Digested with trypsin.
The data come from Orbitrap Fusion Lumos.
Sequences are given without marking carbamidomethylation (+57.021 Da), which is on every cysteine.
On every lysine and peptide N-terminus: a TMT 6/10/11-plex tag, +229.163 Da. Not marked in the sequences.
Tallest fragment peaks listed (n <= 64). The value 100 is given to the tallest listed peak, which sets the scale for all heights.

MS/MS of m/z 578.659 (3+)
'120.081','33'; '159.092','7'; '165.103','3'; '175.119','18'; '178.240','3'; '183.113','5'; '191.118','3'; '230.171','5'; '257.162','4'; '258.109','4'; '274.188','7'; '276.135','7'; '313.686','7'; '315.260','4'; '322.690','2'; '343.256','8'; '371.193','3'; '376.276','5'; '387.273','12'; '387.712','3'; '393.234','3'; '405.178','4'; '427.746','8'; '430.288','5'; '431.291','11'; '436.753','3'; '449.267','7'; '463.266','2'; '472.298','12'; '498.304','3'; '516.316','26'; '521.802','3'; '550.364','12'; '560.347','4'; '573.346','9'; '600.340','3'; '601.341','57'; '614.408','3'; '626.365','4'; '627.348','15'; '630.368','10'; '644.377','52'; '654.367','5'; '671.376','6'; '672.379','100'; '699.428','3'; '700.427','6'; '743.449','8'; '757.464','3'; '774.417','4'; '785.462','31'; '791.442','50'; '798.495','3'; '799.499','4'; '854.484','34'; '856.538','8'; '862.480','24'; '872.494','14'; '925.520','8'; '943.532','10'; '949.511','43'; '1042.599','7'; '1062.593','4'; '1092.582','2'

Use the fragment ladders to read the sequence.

Converting the precursor at m/z 578.659 (3+) to neutral mass gives 1732.955 Da.

y ions, from the C-terminus, starting at water plus a proton (19.018):
y1 175.119: +156.101 = R
y2 274.188: +99.069 = V
y3 387.273: +113.085 = L/I
y4 516.316: +129.043 = E
y5 644.377: +128.061 = Q
y6 791.442: +147.065 = F
y7 862.480: +71.038 = A
y8 949.511: +87.031 = S
y9 1062.593: +113.082 = L/I
Final y -> MH+: 671.37 = an unassigned stretch

From the N-terminus, the b series, with one proton (1.007) as its origin:
b1 343.256: +342.249 = L/I with the terminal +229.16
b2 472.298: +129.042 = E
b3 601.341: +129.043 = E
b4 672.379: +71.038 = A
b5 785.462: +113.083 = L/I
b6 872.494: +87.032 = S
b7 943.532: +71.038 = A

For the matched peptide, IEEALSAFQELVR, the calculated mass is 1732.956 Da. The ladders do not distinguish L from I.

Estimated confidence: secure, 99%
Fragment annotation:
m/z 120.08: imm F
m/z 175.12: y1
m/z 230.17: cleaved tag
m/z 257.16: y2-NH3
m/z 258.11: int(QE)
m/z 274.19: y2
m/z 276.14: int(FQ)
m/z 313.69: y5-H2O 2+
m/z 315.26: a1
m/z 322.69: y5 2+
m/z 343.26: b1
m/z 371.19: int(QEL)
m/z 387.27: y3
m/z 387.71: y6-NH3 2+
m/z 405.18: int(FQE)
m/z 472.30: b2
m/z 498.30: y4-H2O
m/z 516.32: y4
m/z 573.35: a3
m/z 601.34: b3
m/z 626.37: y5-H2O
m/z 627.35: y5-NH3
m/z 644.38: y5
m/z 654.37: b4-H2O
m/z 672.38: b4
m/z 757.46: a5
m/z 774.42: y6-NH3
m/z 785.46: b5
m/z 791.44: y6
m/z 854.48: b6-H2O
m/z 862.48: y7
m/z 872.49: b6
m/z 925.52: b7-H2O
m/z 943.53: b7
m/z 949.51: y8
m/z 1062.59: y9